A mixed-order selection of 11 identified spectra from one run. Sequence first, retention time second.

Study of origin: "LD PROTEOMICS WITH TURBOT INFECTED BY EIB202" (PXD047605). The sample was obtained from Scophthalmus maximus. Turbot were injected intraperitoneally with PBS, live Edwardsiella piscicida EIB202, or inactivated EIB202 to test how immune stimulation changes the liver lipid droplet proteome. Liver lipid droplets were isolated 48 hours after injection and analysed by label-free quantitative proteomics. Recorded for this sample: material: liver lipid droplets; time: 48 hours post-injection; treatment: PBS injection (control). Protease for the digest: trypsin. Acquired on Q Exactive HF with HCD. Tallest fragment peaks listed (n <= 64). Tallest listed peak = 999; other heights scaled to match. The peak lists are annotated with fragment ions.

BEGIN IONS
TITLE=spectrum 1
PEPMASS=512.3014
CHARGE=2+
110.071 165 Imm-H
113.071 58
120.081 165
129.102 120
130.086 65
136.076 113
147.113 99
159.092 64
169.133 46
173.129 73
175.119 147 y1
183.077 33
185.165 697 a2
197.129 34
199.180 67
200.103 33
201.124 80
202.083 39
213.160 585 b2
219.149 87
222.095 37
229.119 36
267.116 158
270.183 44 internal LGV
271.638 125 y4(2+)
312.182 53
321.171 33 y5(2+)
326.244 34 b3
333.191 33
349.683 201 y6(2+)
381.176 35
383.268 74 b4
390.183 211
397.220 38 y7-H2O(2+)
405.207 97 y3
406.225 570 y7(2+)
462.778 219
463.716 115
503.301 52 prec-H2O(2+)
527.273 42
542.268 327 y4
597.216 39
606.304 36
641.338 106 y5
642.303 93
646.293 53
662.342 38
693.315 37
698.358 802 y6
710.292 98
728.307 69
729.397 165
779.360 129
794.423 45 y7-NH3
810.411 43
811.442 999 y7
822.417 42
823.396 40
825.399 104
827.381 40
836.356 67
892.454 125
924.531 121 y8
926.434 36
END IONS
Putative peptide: VLLGVHTER (firm, 99%)
RT (min): 12.9

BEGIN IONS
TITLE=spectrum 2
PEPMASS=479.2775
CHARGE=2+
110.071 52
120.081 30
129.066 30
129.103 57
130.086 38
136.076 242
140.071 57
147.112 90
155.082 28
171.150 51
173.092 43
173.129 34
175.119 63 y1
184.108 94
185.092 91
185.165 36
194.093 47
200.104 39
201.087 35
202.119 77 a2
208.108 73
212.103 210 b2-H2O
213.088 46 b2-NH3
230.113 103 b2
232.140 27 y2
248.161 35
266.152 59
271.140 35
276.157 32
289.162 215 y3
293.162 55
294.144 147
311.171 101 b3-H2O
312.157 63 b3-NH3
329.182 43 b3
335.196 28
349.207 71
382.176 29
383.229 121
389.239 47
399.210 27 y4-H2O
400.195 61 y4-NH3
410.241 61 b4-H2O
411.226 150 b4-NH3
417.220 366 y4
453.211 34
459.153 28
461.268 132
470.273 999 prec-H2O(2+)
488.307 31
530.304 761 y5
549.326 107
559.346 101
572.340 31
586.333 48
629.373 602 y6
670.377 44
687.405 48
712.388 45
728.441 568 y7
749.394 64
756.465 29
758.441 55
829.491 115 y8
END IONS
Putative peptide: QTVVLQGGR (firm, 99%)
RT (min): 10.0

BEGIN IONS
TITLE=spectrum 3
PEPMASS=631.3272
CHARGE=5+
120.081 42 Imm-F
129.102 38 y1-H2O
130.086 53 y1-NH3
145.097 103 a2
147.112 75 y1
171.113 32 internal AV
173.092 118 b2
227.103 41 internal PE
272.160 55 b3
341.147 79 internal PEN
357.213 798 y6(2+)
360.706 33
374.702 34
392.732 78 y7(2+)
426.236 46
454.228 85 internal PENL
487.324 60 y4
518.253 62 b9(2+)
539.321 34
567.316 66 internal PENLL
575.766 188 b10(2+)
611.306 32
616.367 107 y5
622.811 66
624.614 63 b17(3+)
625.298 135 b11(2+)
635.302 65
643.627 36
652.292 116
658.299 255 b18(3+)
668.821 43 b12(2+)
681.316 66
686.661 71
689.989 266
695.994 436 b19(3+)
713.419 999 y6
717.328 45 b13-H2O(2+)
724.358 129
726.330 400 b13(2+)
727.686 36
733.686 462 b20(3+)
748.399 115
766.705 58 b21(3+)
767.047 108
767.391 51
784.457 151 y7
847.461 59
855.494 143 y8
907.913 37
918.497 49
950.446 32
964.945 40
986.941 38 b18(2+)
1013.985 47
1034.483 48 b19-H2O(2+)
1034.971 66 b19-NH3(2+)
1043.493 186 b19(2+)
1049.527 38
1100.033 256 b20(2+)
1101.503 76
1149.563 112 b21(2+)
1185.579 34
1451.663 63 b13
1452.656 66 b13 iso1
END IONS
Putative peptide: TAVIDHHNFDVSDPGEHTLIVAAPENLLK (firm, 99%)
RT (min): 54.2

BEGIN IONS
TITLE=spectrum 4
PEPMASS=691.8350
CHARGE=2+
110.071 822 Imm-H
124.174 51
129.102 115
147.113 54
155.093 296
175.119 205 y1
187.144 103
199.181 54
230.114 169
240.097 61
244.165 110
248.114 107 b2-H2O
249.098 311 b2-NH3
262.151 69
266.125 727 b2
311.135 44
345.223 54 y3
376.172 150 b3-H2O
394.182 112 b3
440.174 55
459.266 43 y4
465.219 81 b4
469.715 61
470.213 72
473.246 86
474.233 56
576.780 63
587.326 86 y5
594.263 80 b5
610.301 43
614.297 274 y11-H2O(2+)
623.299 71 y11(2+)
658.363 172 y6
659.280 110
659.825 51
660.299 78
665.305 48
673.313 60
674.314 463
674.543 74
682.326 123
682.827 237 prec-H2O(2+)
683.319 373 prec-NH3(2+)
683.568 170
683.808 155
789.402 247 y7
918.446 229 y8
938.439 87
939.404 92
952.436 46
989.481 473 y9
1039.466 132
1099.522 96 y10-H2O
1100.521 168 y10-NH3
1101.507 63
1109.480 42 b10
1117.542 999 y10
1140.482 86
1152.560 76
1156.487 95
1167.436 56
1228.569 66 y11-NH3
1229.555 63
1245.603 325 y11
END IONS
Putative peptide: HQQAEMAQNAVR (firm, 99%)
RT (min): 5.5

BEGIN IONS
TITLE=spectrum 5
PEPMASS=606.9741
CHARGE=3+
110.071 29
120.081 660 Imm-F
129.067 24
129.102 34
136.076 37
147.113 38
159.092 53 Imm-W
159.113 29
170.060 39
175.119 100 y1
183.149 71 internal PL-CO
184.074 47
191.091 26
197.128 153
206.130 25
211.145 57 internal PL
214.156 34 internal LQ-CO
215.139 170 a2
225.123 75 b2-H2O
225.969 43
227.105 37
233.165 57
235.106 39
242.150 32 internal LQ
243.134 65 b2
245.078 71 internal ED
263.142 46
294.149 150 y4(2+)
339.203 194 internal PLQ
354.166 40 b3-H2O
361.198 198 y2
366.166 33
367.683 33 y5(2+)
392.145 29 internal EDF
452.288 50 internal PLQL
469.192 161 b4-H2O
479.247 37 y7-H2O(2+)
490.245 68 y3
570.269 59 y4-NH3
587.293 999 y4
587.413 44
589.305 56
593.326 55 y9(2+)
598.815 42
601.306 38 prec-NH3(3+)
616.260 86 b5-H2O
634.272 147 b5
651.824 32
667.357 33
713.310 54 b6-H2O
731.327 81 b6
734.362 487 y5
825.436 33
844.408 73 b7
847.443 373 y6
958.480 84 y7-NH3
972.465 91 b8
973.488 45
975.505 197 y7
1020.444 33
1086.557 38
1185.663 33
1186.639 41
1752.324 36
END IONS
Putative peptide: ELEDFPLQLFPEWR (firm, 99%)
RT (min): 83.1

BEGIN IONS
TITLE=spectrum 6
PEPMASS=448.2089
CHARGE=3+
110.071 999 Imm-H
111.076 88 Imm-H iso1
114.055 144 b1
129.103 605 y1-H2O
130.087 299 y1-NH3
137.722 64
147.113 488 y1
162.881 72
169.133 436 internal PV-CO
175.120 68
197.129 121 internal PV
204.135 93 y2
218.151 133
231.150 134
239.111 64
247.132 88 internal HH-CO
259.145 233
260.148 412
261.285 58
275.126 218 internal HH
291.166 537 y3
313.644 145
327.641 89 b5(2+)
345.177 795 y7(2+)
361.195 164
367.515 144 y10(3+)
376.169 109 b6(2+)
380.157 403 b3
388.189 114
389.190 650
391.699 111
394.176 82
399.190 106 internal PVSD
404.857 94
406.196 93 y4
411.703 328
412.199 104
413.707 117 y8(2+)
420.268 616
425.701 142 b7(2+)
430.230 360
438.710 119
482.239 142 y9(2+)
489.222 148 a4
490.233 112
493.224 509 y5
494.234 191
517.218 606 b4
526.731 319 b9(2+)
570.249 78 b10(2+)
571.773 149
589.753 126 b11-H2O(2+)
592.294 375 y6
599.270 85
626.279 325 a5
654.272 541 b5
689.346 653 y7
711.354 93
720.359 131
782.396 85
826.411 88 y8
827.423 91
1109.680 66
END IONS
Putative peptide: [+42.0106]-AEHHHPVSDSGK (firm, 99%)
RT (min): 1.8

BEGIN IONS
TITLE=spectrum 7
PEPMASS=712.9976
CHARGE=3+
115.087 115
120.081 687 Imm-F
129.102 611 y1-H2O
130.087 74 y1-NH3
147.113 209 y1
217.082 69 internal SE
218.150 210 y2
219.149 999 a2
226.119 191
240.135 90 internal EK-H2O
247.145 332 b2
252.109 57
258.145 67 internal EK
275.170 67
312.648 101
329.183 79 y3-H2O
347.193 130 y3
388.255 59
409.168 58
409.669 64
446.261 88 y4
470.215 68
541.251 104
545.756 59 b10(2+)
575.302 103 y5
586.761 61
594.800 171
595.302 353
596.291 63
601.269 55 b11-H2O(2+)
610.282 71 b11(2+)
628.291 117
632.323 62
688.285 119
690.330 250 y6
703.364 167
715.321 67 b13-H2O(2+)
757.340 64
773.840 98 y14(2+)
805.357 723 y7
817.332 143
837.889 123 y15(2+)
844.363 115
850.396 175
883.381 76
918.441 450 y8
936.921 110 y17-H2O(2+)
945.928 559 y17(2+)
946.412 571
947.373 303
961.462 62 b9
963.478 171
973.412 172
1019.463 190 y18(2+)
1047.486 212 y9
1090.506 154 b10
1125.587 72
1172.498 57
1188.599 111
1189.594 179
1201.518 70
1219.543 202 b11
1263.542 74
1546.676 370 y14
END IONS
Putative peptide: VFSEKPADSEELDDEVEAK (firm, 99%)
Likely also present: GGHFAAM[+15.9949]EEPQLM[+15.9949]AEDIQK [z=3] - 252.109 (b3), 275.170 (y2), 388.255 (y3), 470.215 (b5), 541.251 (b6), 632.323 (y5), 688.285 (b7), 703.364 (y6), 817.332 (b8), 850.396 (y7), 963.478 (y8), 1188.599 (y10)
RT (min): 22.8

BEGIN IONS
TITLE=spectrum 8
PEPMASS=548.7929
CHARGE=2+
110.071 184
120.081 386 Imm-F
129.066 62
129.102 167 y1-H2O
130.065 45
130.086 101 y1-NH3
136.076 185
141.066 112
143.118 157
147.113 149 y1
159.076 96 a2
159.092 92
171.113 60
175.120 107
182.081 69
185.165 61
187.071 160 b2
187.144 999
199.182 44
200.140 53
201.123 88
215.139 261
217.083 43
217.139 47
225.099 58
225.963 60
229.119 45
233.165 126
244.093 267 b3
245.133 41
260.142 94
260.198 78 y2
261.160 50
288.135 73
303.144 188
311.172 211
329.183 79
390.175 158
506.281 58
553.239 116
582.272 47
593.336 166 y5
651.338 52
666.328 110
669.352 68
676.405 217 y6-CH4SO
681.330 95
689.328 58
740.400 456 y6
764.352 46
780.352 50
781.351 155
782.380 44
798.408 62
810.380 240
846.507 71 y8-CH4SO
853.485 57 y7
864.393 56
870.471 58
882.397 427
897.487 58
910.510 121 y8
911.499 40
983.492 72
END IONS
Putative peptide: ADGLFSM[+15.9949]VLK (good, 90%)
RT (min): 48.8

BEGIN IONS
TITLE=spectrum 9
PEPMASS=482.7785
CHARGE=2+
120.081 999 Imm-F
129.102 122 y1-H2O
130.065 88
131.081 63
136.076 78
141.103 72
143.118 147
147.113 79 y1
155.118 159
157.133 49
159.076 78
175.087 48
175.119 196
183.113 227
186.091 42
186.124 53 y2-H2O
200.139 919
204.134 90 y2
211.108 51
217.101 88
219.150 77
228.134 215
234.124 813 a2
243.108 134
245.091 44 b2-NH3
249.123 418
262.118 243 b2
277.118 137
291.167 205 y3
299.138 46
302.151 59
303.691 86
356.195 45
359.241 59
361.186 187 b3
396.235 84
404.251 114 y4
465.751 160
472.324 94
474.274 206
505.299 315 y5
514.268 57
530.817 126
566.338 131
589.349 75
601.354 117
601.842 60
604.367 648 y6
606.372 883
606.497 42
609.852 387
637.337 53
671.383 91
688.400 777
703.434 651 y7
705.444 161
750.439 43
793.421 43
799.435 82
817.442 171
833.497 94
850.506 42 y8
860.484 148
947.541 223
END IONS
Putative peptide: NFVVTLSGK (firm, 99%)
Likely also present: FESELAIR [z=2] - 175.119 (y1), 277.118 (b2), 359.241 (y3), 472.324 (y4), 688.400 (y6), 817.442 (y7)
RT (min): 33.2

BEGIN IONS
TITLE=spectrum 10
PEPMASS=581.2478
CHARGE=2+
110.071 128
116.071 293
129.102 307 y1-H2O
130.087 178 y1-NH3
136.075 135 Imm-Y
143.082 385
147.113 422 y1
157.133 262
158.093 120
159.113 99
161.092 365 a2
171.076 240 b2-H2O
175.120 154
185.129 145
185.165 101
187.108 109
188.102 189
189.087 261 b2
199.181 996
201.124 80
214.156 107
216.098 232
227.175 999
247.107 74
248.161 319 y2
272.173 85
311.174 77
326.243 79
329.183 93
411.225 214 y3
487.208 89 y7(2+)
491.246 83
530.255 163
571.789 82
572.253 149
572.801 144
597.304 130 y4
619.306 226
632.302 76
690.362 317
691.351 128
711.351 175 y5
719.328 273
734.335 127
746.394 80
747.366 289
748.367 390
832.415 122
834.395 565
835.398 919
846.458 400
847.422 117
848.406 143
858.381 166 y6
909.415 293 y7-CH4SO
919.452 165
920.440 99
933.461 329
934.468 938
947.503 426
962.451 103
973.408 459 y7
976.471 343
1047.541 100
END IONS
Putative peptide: STDM[+15.9949]NWYTK (firm, 99%)
Likely also present: ALGSISQEEAR [z=2] - 175.120 (y1), 185.129 (b2), 329.183 (b4), 632.302 (y5), 719.328 (y6), 832.415 (y7), 919.452 (y8), 976.471 (y9)
RT (min): 11.9

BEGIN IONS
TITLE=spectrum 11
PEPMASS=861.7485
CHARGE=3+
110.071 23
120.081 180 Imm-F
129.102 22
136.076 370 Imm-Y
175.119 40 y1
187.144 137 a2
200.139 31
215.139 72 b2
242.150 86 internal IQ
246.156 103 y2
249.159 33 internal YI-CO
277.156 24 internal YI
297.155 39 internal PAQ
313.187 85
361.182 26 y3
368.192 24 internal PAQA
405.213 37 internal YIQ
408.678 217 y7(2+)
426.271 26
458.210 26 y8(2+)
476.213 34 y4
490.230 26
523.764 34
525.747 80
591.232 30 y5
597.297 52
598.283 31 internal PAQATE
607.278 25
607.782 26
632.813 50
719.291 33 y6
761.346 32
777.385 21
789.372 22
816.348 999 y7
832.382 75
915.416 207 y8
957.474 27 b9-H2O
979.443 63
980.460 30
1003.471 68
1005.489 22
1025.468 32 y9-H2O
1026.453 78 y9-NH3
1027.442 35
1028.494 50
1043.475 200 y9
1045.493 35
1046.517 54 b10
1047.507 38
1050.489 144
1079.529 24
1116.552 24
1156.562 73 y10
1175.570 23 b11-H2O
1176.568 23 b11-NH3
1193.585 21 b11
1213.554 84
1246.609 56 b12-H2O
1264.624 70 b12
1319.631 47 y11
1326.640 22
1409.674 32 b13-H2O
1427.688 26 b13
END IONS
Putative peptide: TLPAQATEYAFAYIQVPQDDDAR (firm, 99%)
RT (min): 67.7